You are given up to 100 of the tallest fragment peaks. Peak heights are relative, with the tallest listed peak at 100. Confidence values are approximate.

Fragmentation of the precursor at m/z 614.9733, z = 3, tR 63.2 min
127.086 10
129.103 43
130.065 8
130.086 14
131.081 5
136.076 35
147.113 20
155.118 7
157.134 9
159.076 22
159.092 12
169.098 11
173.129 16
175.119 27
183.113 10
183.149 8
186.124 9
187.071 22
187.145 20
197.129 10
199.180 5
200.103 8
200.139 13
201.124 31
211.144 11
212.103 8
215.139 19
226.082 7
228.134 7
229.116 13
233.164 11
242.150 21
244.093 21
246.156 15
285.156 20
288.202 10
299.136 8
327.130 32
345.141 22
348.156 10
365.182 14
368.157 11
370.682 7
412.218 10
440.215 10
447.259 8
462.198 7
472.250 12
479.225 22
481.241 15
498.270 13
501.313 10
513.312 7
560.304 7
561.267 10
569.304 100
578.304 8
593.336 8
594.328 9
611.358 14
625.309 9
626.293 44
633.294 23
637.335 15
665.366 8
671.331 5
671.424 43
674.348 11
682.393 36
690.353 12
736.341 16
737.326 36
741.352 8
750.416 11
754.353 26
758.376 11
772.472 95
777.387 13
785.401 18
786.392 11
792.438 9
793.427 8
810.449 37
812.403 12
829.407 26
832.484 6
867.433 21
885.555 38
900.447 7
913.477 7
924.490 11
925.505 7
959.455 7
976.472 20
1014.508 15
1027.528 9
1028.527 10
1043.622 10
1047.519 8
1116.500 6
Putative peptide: AKLDENSAFLQFNW[+31.9898]K, fairly confident
Modified residues: dioxidation on W14
Molecular formula: C84H123N21O26
Error: +1.8 ppm
Share of listed intensity explained: 23%
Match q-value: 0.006
Precursor neutral mass: 1841.898 Da
Fragment ions:
626.293	y4
129.103	y1-H2O
737.326	y5-NH3
754.353	y5
829.407	b8
479.225	y3
867.433	y6
147.113	y1
976.472	b9
1014.508	y7
365.182	y2
130.086	y1-NH3
200.139	b2
159.092	immonium W
183.113	b2-NH3
348.156	y2-NH3
462.198	y3-NH3
370.682	b7-H2O++
959.455	b9-NH3
671.331	b6

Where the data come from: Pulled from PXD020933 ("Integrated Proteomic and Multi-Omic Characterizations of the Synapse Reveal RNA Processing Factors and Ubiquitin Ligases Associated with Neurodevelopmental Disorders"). The study covers Homo sapiens and Mus musculus. Recorded for this sample: strain: hiPSC-derived induced neurons; material: induced neurons; time: 3 weeks; extract: postsynaptic density fraction. Protease for the digest: trypsin. Peptides were fragmented with HCD and the spectra were recorded on Q Exactive.